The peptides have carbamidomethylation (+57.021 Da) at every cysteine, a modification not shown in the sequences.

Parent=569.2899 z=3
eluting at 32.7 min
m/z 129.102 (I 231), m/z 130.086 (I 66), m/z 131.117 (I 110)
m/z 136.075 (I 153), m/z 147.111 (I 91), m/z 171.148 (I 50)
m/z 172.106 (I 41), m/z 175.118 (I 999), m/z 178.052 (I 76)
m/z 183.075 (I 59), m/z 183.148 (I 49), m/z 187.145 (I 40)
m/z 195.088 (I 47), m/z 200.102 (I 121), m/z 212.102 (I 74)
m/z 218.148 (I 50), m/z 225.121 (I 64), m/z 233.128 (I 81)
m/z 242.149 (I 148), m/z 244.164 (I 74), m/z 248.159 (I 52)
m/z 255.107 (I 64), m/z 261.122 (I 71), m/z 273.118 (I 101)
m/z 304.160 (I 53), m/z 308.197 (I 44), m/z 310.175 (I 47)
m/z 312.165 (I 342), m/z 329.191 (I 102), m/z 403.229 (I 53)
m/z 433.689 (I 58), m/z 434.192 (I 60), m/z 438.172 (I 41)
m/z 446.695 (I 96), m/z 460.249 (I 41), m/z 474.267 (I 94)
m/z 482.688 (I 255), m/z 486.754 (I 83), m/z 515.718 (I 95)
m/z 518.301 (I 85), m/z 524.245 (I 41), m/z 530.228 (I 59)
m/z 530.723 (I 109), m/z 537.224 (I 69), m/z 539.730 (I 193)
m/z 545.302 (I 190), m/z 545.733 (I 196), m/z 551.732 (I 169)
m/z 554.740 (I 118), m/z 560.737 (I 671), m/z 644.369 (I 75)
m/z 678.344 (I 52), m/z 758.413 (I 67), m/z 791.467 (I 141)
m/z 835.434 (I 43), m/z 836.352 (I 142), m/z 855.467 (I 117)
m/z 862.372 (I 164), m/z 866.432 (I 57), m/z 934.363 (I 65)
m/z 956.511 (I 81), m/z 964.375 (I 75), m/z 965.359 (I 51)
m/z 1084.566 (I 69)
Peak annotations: 175.118 is y1, 304.160 is y2, 403.229 is y3, 474.267 is y4, 545.302 is y5, 644.369 is y6, 758.413 is y7, 855.467 is y8, 956.511 is y9, 1084.566 is y11, 242.149 is b2, 225.121 is b2-17
Candidates:
#1 LQADGHGATPNVAAVER, 0.99
Chemical formula: C71H116N24O25; Monoisotopic mass: 1704.8543 Da; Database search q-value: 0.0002; Protein: DNA repair protein RecN (recN, A0A0K2GA97); Protein positions: 236-252; Taxon: Nitrospira moscoviensis; Measured neutral mass: 1704.848 Da

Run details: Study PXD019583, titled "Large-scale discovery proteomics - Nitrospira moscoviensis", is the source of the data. The sample derives from Nitrospira moscoviensis. Sample details: run type: fraction series; strain: M-1; genome: NZ_CP011801.1; material: cells; medium: NOB mineral salts medium with nitrite; setting: membrane bioreactor, steady state; extract: soluble protein fraction, high pH reversed-phase fractionated; fraction: high pH fraction 3. Proteolytic enzyme: trypsin. The peptides were measured on Q Exactive.